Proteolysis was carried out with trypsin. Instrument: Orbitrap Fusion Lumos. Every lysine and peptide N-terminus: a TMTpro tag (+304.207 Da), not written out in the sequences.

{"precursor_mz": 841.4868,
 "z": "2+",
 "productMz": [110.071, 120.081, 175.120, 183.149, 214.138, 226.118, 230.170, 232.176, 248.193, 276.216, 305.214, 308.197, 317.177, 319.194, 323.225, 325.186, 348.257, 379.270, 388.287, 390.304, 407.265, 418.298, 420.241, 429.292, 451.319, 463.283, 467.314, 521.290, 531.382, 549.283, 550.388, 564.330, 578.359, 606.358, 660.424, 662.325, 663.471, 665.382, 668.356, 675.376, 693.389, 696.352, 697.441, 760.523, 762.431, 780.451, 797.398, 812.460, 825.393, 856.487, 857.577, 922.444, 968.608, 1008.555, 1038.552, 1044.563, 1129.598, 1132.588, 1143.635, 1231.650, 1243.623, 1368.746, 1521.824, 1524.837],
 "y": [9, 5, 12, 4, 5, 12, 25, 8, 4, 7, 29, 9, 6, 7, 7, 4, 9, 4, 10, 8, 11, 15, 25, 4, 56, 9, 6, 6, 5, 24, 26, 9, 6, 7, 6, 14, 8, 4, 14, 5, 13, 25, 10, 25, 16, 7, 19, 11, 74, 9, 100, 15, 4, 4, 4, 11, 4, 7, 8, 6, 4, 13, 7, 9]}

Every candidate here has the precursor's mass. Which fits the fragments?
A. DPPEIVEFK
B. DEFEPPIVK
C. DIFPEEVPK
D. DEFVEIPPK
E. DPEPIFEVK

Option B.

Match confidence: very high
Ions assigned: 451.32 is y1+, 550.39 is y2+, 663.47 is y3+, 760.52 is y4+, 857.58 is y5+, 429.29 is y5++, 420.24 is b1+, 549.28 is b2+, 696.35 is b3+, 825.39 is b4+, 922.44 is b5+, 1132.59 is b7+, 1231.65 is b8+, 968.61 is y6-H2O+, 521.29 is a2+, 668.36 is a3+, 797.40 is a4+, 308.20 is internal PPI, 407.27 is internal PPIV, 120.08 is imm. F, 305.21 is whole tag